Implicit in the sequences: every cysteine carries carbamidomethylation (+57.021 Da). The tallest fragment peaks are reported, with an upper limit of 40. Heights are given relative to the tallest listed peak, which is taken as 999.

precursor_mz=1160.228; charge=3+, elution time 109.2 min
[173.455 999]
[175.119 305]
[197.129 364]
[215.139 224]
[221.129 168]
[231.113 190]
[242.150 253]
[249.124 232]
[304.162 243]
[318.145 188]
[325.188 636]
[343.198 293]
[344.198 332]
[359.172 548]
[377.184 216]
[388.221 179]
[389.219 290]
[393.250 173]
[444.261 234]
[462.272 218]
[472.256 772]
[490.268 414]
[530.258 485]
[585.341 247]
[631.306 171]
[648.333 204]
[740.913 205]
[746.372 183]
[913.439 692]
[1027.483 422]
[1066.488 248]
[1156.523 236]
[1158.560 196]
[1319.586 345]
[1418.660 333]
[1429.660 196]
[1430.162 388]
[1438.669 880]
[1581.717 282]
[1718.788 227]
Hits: {"GALTFIPYGVTIDHFQHYVYENPNATPEER": "99%"}
Modifications: none
Molecular formula: C160H228N40O48
Calculated monoisotopic mass: 3477.6630 Da
Cleavages seen: 15 of 29
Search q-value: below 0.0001
Protein match: Oligoendopeptidase, M3 family (HMPREF0397_0887, D5RCF2)
Protein positions: 415-444
Taxon: Fusobacterium nucleatum
Order not shown by the fragments: G1-L3, P7-Q16, P23-A25, P27-E28
Assignments: y1 (175.119), internal LT-H2O (197.129), internal LT (215.139), internal TF-CO (221.129), internal TF-H2O (231.113), b3 (242.150), internal TF (249.124), y2 (304.162), internal PYG (318.145), b4-H2O (325.188), b4 (343.198), a5 (462.272), b5-H2O (472.256), b5 (490.268), y4 (530.258), b6-H2O (585.341), y5 (631.306), y8 (913.439), y9 (1027.483), y10 (1156.523), y11 (1319.586), y12 (1418.660), y24-H2O²⁺ (1429.660), y24-NH3²⁺ (1430.162), y24²⁺ (1438.669), y13 (1581.717), y14 (1718.788)

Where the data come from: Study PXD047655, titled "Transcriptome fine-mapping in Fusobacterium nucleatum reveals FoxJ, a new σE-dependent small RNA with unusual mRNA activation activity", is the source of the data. The sample analysed here came from Fusobacterium nucleatum subsp. nucleatum ATCC 23726. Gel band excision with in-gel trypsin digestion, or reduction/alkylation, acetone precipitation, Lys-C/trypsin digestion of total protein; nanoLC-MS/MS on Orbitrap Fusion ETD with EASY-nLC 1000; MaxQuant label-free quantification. The sample: strain: ATCC 23726; material: cells; genome: NZ_CP028109.1. Digest: trypsin. Instrument = Orbitrap Fusion; fragmentation = HCD.